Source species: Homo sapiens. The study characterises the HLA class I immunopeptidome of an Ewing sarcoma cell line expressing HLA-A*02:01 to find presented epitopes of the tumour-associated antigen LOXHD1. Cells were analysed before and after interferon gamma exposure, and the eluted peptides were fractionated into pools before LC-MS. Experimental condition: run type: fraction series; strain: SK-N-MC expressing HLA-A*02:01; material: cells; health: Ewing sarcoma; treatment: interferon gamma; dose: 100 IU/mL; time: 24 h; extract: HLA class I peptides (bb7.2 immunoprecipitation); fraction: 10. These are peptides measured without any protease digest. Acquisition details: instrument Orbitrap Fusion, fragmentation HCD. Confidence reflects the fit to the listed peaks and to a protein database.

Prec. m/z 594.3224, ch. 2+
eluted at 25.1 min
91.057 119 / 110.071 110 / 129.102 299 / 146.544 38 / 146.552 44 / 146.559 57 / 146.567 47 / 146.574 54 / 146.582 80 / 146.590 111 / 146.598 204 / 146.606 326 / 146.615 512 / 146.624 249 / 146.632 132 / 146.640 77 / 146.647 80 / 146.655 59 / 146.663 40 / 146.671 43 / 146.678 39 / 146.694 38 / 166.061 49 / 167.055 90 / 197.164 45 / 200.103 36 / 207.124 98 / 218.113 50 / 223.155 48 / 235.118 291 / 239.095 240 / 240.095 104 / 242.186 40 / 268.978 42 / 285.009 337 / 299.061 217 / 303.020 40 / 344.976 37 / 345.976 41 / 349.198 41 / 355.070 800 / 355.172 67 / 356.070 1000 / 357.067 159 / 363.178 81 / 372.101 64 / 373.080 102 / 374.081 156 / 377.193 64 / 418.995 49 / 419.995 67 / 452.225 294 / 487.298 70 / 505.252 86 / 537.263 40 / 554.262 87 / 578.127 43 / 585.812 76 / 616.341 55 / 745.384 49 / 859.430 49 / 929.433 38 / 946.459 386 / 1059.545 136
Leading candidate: KLSNEEIRQA, probability 0.90
Molecular formula: C49H86N16O18; Matched intensity: 11%; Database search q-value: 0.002; Organism: Homo sapiens; Precursor neutral mass: 1186.630 Da; Residues whose order the peaks leave open: I7-R8, Q9-A10
Fragment ions: 218.113 is y2 +QA | 487.298 is y4 +IR | 616.341 is y5 +E | 745.384 is y6 +E | 859.430 is y7 +N | 946.459 is y8 +S | 1059.545 is y9 +L | 242.186 is b2 +KL | 200.103 is y2-H2O | 929.433 is y8-NH3 | 585.812 is precursor-NH3 2+